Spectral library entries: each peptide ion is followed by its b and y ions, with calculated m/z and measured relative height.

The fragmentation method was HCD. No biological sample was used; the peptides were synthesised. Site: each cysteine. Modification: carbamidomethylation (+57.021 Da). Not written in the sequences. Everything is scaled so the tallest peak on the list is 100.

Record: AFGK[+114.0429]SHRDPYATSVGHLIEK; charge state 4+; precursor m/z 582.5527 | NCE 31
peak 147.1128 24 (y1)
peak 219.1128 18 (b2)
peak 276.1554 11 (y2)
peak 300.1596 3 (b7³⁺)
peak 320.1949 9 (y5²⁺)
peak 348.7056 16 (y6²⁺)
peak 389.2395 13 (y3)
peak 398.2398 4 (y7²⁺)
peak 441.7558 6 (y8²⁺)
peak 449.7357 6 (b7²⁺)
peak 492.2797 8 (y9²⁺)
peak 502.3235 15 (y4)
peak 507.2492 46 (b8²⁺)
peak 518.2722 8 (b4)
peak 527.7982 5 (y10²⁺)
peak 529.2826 6 (y14³⁺)
peak 563.6095 4 (b15³⁺)
peak 574.9689 10 (y15³⁺)
peak 603.9796 10 (y16³⁺)
peak 605.3042 6 (b5)
peak 609.2958 24 (b16³⁺)
peak 637.3073 12 (b10²⁺)
peak 639.3824 8 (y5)
peak 646.9905 15 (b17³⁺)
peak 657.8563 32 (y12²⁺)
peak 672.8258 24 (b11²⁺)
peak 684.6922 19 (y17³⁺)
peak 696.4039 45 (y6)
peak 703.6994 100 (y18³⁺)
peak 723.3497 14 (b12²⁺)
peak 727.6994 12 (b19³⁺)
peak 742.3631 6 (b6)
peak 752.7222 22 (y19³⁺)
peak 766.8657 17 (b13²⁺)
peak 793.4203 6 (y14²⁺)
peak 795.4723 5 (y7)
peak 844.9106 28 (b15²⁺)
peak 882.5043 15 (y8)
peak 905.4658 11 (y16²⁺)
peak 913.4401 10 (b16²⁺)
peak 983.5520 14 (y9)
peak 1013.4911 7 (b8)
peak 1054.5891 11 (y10)

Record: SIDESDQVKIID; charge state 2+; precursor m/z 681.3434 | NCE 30
peak 134.0448 16 (y1)
peak 201.1234 81 (b2)
peak 247.1288 66 (y2)
peak 316.1503 43 (b3)
peak 360.2129 5 (y3)
peak 445.1929 13 (b4)
peak 488.3079 56 (y4)
peak 501.7405 10 (b9²⁺)
peak 558.2826 16 (b10²⁺)
peak 587.3763 20 (y5)
peak 647.2519 7 (b6)
peak 775.3104 12 (b7)
peak 830.4618 12 (y7)
peak 874.3788 47 (b8)
peak 917.4938 32 (y8)
peak 1002.4738 24 (b9)
peak 1046.5364 16 (y9)
peak 1115.5579 100 (b10)
peak 1161.5634 91 (y10)

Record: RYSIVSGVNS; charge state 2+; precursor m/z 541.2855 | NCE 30
peak 106.0499 9 (y1)
peak 220.0928 49 (y2)
peak 310.1818 4 (b5²⁺)
peak 353.6978 3 (b6²⁺)
peak 382.2085 3 (b7²⁺)
peak 407.2037 2 (b3)
peak 431.7427 4 (b8²⁺)
peak 463.2147 4 (y5)
peak 520.2878 17 (b4)
peak 619.3562 47 (b5)
peak 706.3882 21 (b6)
peak 763.4097 84 (b7)
peak 862.4781 100 (b8)
peak 976.5211 7 (b9)

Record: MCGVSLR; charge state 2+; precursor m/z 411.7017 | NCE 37
peak 175.1190 38 (y1)
peak 288.2030 8 (y2)
peak 292.0784 6 (b2)
peak 349.0999 3 (b3)
peak 375.2350 31 (y3)
peak 474.3035 13 (y4)
peak 531.3250 100 (y5)
peak 691.3556 67 (y6)

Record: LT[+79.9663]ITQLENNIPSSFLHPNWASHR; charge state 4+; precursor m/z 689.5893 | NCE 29
peak 175.1190 1 (y1)
peak 295.1053 1 (b2)
peak 434.2146 2 (y7²⁺)
peak 502.7441 2 (y8²⁺)
peak 512.5883 11 (y13³⁺)
peak 632.8203 1 (y10²⁺)
peak 637.2957 2 (b5)
peak 669.3257 8 (y17³⁺)
peak 676.3364 3 (y11²⁺)
peak 719.8524 6 (y12²⁺)
peak 750.3798 2 (b6)
peak 768.3787 100 (y13²⁺)
peak 770.3693 2 (y6)
peak 824.9208 3 (y14²⁺)
peak 867.4220 15 (y7)
peak 879.4223 1 (b7)
peak 938.9637 1 (y16²⁺)
peak 993.4653 2 (b8)
peak 1004.4809 5 (y8)
peak 1107.5082 5 (b9)

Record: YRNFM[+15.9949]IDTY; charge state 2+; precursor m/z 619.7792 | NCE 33
peak 182.0812 75 (y1)
peak 283.1288 50 (y2)
peak 291.1452 6 (b4²⁺)
peak 320.1717 10 (b2)
peak 364.6629 30 (b5²⁺)
peak 398.1558 2 (y3)
peak 421.2049 2 (b6²⁺)
peak 434.2146 12 (b3)
peak 478.7184 3 (b7²⁺)
peak 529.2422 5 (b8²⁺)
peak 581.2831 46 (b4)
peak 728.3185 100 (b5)
peak 841.4025 31 (b6)
peak 956.4294 70 (b7)
peak 1057.4772 14 (b8)

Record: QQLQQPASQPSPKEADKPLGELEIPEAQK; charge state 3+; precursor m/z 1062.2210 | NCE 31
peak 147.1128 5 (y1)
peak 257.1244 36 (b2)
peak 275.1714 5 (y2)
peak 346.2085 16 (y3)
peak 370.2085 28 (b3)
peak 475.2511 2 (y4)
peak 498.2671 12 (b4)
peak 572.3038 100 (y5)
peak 626.3256 7 (b5)
peak 662.3614 3 (y12²⁺)
peak 685.3879 12 (y6)
peak 726.4089 4 (y13²⁺)
peak 794.4155 1 (b7)
peak 814.4305 5 (y7)
peak 819.4409 1 (y15²⁺)
peak 927.5146 5 (y8)
peak 996.5360 6 (y18²⁺)
peak 1009.5061 2 (b9)
peak 1056.5571 13 (y9)
peak 1088.5785 10 (y20²⁺)
peak 1113.5786 8 (y10)
peak 1196.1238 4 (y22²⁺)
peak 1226.6627 2 (y11)
peak 1231.6423 2 (y23²⁺)
peak 1250.6376 1 (b23²⁺)
peak 1280.1687 26 (y24²⁺)
peak 1323.7155 17 (y12)
peak 1408.2273 1 (y26²⁺)
peak 1451.8104 7 (y13)
peak 1464.7693 2 (y27²⁺)
peak 1566.8374 1 (y14)
peak 1637.8745 2 (y15)
peak 1766.9171 1 (y16)
peak 1992.0648 1 (y18)

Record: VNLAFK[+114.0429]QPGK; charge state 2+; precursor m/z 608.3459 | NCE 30
peak 147.1128 13 (y1)
peak 204.1343 8 (y2)
peak 214.1186 100 (b2)
peak 301.1870 54 (y3)
peak 327.2027 40 (b3)
peak 398.2398 11 (b4)
peak 409.7296 7 (y6²⁺)
peak 429.2456 15 (y4)
peak 445.2481 5 (y7²⁺)
peak 501.7902 16 (y8²⁺)
peak 506.7823 2 (b8²⁺)
peak 545.3082 3 (b5)
peak 558.8116 8 (y9²⁺)
peak 671.3835 30 (y5)
peak 787.4461 4 (b6)
peak 818.4519 62 (y6)
peak 889.4890 70 (y7)
peak 915.5047 5 (b7)
peak 1002.5731 29 (y8)
peak 1116.6160 5 (y9)

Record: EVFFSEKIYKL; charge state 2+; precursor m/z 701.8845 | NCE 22
peak 229.1183 40 (b2)
peak 260.1969 40 (y2)
peak 587.8290 100 (y9²⁺)
peak 636.3372 40 (b10²⁺)
peak 880.5139 40 (y7)
peak 980.5088 20 (b8)
peak 1027.5823 40 (y8)
peak 1143.5721 40 (b9)
peak 1174.6506 40 (y9)